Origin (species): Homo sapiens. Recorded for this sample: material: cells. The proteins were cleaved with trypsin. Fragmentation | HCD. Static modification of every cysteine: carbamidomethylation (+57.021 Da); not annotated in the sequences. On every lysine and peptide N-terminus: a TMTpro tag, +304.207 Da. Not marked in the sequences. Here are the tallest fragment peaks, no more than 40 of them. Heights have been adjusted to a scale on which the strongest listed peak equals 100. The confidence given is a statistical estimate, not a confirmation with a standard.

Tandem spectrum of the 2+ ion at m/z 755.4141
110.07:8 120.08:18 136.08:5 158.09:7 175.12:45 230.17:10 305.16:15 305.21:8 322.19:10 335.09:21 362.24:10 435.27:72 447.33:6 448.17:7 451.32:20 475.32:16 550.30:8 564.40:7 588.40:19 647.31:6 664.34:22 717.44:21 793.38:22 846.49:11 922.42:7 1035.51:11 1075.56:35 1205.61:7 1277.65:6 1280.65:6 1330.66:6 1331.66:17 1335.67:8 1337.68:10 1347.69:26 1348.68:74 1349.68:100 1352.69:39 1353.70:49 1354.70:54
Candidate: GLLEENDIFR
Reliability: 0.99
Intensity explained: 43%
Backbone bonds with an ion: 9 of 9
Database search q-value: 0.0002
Protein: F-box only protein 11 (FBXO11, Q86XK2)
Measured neutral mass: 1508.814 Da
Annotation:
  120.08 Imm-F
  158.09 y(1)-NH3
  175.12 y(1)
  305.16 y(2)-NH3
  305.21 cleaved tag
  322.19 y(2)
  362.24 b(1)
  435.27 y(3)
  447.33 a(2)
  475.32 b(2)
  550.30 y(4)
  588.40 b(3)
  647.31 y(5)-NH3
  664.34 y(5)
  717.44 b(4)
  793.38 y(6)
  846.49 b(5)
  922.42 y(7)
  1035.51 y(8)
  1075.56 b(7)